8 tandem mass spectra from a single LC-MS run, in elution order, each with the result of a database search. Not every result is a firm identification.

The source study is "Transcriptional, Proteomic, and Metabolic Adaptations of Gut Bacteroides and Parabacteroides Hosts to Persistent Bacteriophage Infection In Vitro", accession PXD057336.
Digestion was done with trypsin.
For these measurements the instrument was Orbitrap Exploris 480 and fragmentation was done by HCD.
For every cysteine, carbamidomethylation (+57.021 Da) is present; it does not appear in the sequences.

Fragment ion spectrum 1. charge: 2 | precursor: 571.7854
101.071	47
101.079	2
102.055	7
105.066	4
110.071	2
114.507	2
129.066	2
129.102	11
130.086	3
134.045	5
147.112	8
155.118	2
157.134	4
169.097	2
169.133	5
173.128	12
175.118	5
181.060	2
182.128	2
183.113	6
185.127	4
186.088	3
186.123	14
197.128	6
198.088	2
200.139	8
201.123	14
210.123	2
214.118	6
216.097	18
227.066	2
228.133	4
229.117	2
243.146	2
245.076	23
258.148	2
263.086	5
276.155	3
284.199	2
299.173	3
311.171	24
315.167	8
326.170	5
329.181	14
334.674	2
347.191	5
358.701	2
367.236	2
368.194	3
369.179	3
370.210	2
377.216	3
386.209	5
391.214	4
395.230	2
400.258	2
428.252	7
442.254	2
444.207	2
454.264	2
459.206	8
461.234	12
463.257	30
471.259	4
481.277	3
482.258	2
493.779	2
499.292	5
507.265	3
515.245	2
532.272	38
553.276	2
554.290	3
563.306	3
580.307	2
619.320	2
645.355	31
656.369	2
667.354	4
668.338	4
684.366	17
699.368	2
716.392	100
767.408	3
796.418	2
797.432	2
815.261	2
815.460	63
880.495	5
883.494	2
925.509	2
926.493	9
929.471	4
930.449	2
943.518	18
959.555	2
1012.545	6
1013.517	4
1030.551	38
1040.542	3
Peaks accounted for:
- 134.045: y1 +D
- 263.086: y2 +E
- 459.206: y4 +PV
- 929.471: y8
- 214.118: b2 +NV
- 684.366: b6
- 391.214: b7^2 +P
- 880.495: b8 +V
- 245.076: y2-H2O
- 554.290: y5-H2O
- 553.276: b5-H2O
- 186.123: a2
- 656.369: a6
- 102.055: Imm-E
Peptide call: NVNKDIPVED [90%]
PTMs: none | Mass error: -4.6 ppm | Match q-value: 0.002 | Observed mass: 1141.556 Da
Further peaks fit a co-eluting peptide: ISQVAIANAEK, charge 2, m/z 572.32; its peaks: y1 147.112, b2 201.123, y2 276.155, b3 329.181, y3 347.191, b4 428.252, y4 461.234, y5 532.272, y6 645.355, y7 716.392, y8 815.460, y9 943.518, y10 1030.551

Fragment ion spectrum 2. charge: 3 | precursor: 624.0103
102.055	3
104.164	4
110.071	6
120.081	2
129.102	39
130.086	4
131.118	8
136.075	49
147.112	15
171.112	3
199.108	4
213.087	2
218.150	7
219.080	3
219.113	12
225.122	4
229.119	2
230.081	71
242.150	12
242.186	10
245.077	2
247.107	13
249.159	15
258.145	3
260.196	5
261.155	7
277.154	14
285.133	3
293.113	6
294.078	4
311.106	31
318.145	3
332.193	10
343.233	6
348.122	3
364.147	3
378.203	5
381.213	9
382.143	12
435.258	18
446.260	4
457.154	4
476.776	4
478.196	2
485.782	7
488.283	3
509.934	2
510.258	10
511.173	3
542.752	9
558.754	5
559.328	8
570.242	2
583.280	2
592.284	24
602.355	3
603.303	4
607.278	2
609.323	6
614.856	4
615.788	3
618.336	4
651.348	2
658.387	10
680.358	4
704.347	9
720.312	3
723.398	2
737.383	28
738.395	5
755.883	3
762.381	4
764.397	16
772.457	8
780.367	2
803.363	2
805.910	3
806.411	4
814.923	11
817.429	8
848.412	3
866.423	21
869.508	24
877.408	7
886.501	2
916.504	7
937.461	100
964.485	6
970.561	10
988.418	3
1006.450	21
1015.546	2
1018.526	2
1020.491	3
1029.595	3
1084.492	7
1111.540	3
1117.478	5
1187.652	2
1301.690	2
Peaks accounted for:
- 603.303: y4
- 704.347: y5 +T
- 817.429: y6 +I
- 916.504: y7 +V
- 1187.652: y10 +GTI
- 1301.690: y11 +N
- 651.348: y11^2
- 764.397: y13^2 +PE
- 509.934: y13^3
- 814.923: y14^2 +T
- 242.186: b2 +LK
- 343.233: b3 +T
- 755.883: y13-NH3^2
- 805.910: y14-H2O^2
- 806.411: y14-NH3^2
- 618.336: precursor-NH3^3
- 102.055: Imm-E
- 110.071: Imm-H
- 136.075: Imm-Y
Peptide call: LKTPENGTIVITHYQR [99%]
PTMs: none | Mass error: -0.9 ppm | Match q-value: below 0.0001 | Observed mass: 1869.009 Da
Further peaks fit a co-eluting peptide: YM[+15.9949]AEGAVEYAK, charge 2, m/z 624.28; its peaks: y1 147.112, y2 218.150, b2 311.106, y3 381.213, b3 382.143, y4 510.258, y5 609.323, y6 680.358, y7 737.383, y8 866.423, y9 937.461, y10 1084.492

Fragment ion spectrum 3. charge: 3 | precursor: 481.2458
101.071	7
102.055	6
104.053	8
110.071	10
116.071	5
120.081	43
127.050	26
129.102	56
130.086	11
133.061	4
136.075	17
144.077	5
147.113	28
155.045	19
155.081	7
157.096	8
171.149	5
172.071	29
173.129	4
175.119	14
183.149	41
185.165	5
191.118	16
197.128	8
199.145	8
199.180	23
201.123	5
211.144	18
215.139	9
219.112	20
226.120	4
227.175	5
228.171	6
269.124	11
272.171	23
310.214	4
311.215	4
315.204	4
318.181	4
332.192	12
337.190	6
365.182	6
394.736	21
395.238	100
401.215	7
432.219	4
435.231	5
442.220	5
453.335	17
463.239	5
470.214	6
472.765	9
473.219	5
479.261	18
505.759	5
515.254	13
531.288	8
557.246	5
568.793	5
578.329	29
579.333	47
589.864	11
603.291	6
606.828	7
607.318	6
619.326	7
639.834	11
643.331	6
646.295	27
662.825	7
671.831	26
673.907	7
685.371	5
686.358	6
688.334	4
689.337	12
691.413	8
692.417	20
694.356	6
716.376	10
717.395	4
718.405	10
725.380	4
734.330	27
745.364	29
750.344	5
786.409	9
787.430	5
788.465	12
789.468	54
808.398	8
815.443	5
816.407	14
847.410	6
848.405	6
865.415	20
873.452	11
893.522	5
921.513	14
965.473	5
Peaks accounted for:
- 147.113: y1 +K
- 315.204: y3 +PA
- 786.409: y7
- 873.452: y8 +S
- 505.759: y9^2 +H
- 643.331: y12^2 +GAF
- 671.831: y13^2 +G
- 157.096: b2 +VG
- 432.219: b5 +GAF
- 130.086: y1-NH3
- 201.123: y2-NH3
- 639.834: y13-CH4SO^2
- 662.825: y13-H2O^2
- 129.102: a2
- 104.053: Imm-M
- 110.071: Imm-H
- 120.081: Imm-F
Peptide call: VGGAFHSPLM[+15.9949]NPAK [99%]
PTMs: oxidation on M10 | Mass error: -1.9 ppm | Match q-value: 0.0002 | Observed mass: 1440.716 Da
Further peaks fit a co-eluting peptide: FAVMNPER, charge 2, m/z 482.24; its peaks: y1 175.119, b2 219.112, b3 318.181, y3 401.215, y4 515.254, y5 646.295, y6 745.364, y7 816.407

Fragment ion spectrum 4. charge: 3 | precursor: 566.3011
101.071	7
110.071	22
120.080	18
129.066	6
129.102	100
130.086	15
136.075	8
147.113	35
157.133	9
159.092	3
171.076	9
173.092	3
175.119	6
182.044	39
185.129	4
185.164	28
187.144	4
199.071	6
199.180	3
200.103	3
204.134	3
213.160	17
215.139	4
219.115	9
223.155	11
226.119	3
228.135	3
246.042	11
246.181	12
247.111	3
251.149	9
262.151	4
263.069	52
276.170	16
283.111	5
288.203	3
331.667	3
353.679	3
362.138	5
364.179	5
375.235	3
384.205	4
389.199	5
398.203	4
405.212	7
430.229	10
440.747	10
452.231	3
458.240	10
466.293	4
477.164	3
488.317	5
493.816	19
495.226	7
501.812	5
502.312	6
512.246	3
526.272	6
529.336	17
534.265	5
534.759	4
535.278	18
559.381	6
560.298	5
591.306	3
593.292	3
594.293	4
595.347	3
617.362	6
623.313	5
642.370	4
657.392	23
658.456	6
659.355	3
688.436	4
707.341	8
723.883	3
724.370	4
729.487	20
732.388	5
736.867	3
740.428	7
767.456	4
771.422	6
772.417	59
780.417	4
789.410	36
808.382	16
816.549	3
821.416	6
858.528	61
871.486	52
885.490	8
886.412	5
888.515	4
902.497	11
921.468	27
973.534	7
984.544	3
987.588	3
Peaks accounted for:
- 175.119: y1 +R
- 262.151: y2 +S
- 375.235: y3 +I
- 488.317: y4 +L
- 617.362: y5 +E
- 732.388: y6 +D
- 789.410: y7 +G
- 902.497: y8 +L
- 973.534: y9 +A
- 659.355: y12^2 +DKT
- 723.883: y13^2 +E
- 780.417: y14^2 +I
- 251.149: b2 +HI
- 623.313: b5 +EDK
- 724.370: b6 +T
- 398.203: b7^2 +A
- 707.341: b6-NH3
- 353.679: b6-H2O^2
- 389.199: b7-H2O^2
- 223.155: a2
- 560.298: precursor-H2O^3
- 110.071: Imm-H
Peptide call: HIEDKTALGDELISR [99%]
PTMs: none | Mass error: +1.4 ppm | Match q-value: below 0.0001 | Observed mass: 1695.881 Da
Further peaks fit a co-eluting peptide: DM[+15.9949]VDGAPSVVK, charge 2, m/z 567.28; its peaks: y1 147.113, y2 246.181, b2 263.069, b3 362.138, b4 477.164, y5 529.336, y7 657.392, y8 772.417, y9 871.486

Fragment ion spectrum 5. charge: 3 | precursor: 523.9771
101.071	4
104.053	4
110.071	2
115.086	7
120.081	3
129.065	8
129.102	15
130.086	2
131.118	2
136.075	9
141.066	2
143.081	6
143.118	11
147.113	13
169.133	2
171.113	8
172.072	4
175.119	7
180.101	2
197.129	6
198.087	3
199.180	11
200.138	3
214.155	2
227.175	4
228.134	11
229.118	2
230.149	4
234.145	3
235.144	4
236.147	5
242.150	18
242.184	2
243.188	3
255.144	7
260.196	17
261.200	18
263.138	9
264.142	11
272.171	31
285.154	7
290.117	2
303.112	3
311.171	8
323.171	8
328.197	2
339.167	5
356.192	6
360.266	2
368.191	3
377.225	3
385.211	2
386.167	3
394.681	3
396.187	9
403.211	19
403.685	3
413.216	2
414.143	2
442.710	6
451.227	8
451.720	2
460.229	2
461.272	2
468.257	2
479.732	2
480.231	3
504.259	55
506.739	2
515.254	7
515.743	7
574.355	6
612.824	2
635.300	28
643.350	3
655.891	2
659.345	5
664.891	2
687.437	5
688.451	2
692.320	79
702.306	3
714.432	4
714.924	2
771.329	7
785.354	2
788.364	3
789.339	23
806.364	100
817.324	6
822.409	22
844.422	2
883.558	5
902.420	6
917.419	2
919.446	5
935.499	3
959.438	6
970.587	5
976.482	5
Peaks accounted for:
- 147.113: y1 +K
- 234.145: y2 +S
- 461.272: y4 +QV
- 574.355: y5 +L
- 687.437: y6 +I
- 883.558: y8 +PV
- 970.587: y9 +S
- 664.891: y12^2 +ETK
- 714.432: y13^2 +V
- 143.081: b2 +AA
- 242.150: b3 +V
- 129.102: y1-H2O
- 130.086: y1-NH3
- 655.891: y12-H2O^2
- 115.086: a2
- 214.155: a3
- 101.071: Imm-Q
Peptide call: AAVETKSPVILQVSK [90%]
PTMs: none | Mass error: -2.7 ppm | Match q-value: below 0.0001 | Observed mass: 1568.909 Da
Further peaks fit a co-eluting peptide: AGLNGMTMPR, charge 2, m/z 524.26; its peaks: b2 129.065, y1 175.119, y2 272.171, b4 356.192, y3 403.211, b5 413.216, y4 504.259, y5 635.300, y6 692.320, y7 806.364, y8 919.446

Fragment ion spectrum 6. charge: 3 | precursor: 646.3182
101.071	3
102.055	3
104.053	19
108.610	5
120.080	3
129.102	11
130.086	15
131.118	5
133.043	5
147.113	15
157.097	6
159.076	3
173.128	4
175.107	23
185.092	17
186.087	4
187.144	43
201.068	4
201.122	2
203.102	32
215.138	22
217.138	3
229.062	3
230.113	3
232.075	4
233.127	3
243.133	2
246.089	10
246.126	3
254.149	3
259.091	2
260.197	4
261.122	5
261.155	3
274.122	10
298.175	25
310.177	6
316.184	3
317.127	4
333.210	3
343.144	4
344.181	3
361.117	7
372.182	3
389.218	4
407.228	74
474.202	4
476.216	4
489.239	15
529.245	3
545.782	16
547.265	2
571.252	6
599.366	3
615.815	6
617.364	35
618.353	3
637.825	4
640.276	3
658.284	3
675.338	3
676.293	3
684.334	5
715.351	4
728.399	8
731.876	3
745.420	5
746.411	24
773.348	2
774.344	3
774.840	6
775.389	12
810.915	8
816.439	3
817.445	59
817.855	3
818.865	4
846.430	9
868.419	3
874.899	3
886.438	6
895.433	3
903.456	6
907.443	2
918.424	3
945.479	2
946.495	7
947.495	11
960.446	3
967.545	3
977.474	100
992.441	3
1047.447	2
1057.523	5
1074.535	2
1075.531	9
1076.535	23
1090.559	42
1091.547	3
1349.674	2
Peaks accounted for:
- 147.113: y1 +K
- 261.155: y2 +N
- 907.443: y7
- 1349.674: y11
- 675.338: y11^2
- 731.876: y12^2 +I
- 775.389: y13^2 +S
- 810.915: y14^2 +A
- 846.430: y15^2 +A
- 903.456: y16^2 +N
- 246.089: b2 +MN
- 317.127: b3 +A
- 129.102: y1-H2O
- 130.086: y1-NH3
- 372.182: y3-H2O
- 1075.531: y9-NH3
- 229.062: b2-NH3
- 571.252: b6-NH3
- 101.071: Imm-Q
- 102.055: Imm-E
- 104.053: Imm-M
- 120.080: Imm-F
Peptide call: MNAASIEQGKQFLEENK [90%]
PTMs: none | Mass error: -1.7 ppm | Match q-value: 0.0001 | Observed mass: 1935.933 Da
Further peaks fit a co-eluting peptide: TTICAEPIPYK, charge 2, m/z 646.83; its peaks: b2 203.102, y2 310.177, b3 316.184, y3 407.228, b4 476.216, y5 617.364, b6 676.293, y6 746.411, b7 773.348, y7 817.445, y8 977.474, y9 1090.559

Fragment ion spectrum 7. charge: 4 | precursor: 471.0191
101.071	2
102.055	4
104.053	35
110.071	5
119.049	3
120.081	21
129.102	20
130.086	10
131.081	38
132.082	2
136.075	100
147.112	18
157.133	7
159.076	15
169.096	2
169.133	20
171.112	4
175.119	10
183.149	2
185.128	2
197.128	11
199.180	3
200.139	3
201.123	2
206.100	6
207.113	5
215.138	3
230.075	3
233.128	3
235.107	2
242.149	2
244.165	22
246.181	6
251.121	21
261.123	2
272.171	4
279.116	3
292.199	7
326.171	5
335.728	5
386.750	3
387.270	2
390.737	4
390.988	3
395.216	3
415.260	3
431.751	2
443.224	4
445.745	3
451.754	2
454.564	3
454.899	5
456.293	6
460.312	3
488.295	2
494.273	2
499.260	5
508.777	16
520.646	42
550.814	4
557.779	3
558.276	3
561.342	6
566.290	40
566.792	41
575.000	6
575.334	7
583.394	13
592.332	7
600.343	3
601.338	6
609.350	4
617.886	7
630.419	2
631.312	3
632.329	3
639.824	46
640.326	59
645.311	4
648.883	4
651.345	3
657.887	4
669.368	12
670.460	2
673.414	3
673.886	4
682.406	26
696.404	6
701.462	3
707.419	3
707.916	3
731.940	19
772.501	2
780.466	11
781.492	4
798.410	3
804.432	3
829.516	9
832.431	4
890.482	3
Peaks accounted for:
- 147.112: y1 +K
- 246.181: y2 +V
- 460.312: y4 +TI
- 335.728: y6^2 +PL
- 561.342: y10^2
- 617.886: y11^2 +L
- 682.406: y12^2 +E
- 731.940: y13^2 +V
- 488.295: y13^3
- 780.466: y14^2 +P
- 520.646: y14^3
- 390.737: y14^4
- 575.000: y15^3 +Y
- 159.076: b2 +SA
- 129.102: y1-H2O
- 130.086: y1-NH3
- 673.886: y12-NH3^2
- 131.081: a2
- 326.171: internal-PVE
- 395.216: internal-TRH
- 102.055: Imm-E
- 110.071: Imm-H
- 136.075: Imm-Y
- 390.988: y14^4 13C
- 575.334: y15^3 13C
Peptide call: SAYPVELGTRHPLTIVK [99%]
PTMs: none | Mass error: -2.5 ppm | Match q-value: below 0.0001 | Observed mass: 1880.047 Da

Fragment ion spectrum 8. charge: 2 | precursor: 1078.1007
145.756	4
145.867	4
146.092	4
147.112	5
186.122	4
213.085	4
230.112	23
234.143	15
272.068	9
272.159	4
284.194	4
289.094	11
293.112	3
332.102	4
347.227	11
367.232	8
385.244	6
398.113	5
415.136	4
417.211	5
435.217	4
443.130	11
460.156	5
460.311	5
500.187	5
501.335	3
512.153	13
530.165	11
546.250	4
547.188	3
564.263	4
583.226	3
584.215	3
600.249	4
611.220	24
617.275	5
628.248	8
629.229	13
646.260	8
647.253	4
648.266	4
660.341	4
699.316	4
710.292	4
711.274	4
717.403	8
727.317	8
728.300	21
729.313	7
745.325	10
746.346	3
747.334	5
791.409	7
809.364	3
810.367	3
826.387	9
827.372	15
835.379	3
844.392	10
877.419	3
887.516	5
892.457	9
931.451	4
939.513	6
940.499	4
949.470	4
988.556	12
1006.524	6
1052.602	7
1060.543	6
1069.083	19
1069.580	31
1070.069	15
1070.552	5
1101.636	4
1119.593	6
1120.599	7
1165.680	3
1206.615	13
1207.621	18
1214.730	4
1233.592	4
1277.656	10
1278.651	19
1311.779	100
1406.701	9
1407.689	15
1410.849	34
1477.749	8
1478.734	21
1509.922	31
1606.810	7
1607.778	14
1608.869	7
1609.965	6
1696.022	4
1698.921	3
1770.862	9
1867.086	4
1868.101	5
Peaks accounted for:
- 147.112: y1 +K
- 501.335: y4 +QLI
- 717.403: y6 +SE
- 887.516: y8 +AV
- 988.556: y9 +T
- 1101.636: y10 +I
- 1214.730: y11 +L
- 1311.779: y12 +P
- 1410.849: y13 +V
- 1509.922: y14 +V
- 1696.022: y16 +SV
- 1867.086: y18 +GN
- 289.094: b2 +QC
- 460.156: b4 +GN
- 547.188: b5 +S
- 646.260: b6 +V
- 745.325: b7 +V
- 844.392: b8 +V
- 272.068: b2-NH3
- 443.130: b4-NH3
- 530.165: b5-NH3
- 628.248: b6-H2O
- 629.229: b6-NH3
- 727.317: b7-H2O
- 728.300: b7-NH3
- 826.387: b8-H2O
- 827.372: b8-NH3
- 1069.083: precursor-H2O^2
- 1069.580: precursor-NH3^2
- 272.159: internal-TAV
- 332.102: internal-CGN
- 1868.101: y18 13C
Peptide call: QCGNSVVVPLITAVSEQLIK [65%]; alternatively QCGNSVVVPLITAVSEQIIK [20%]
Observed mass: 2154.187 Da
Further peaks fit a co-eluting peptide: IGLTYEAEASNLTSDEIISK, charge 2, m/z 1077.55; its peaks: y2 234.143, b3 284.194, y3 347.227, b4 385.244, y4 460.311, y7 791.409, b8 877.419, y8 892.457, y11 1206.615, y12 1277.656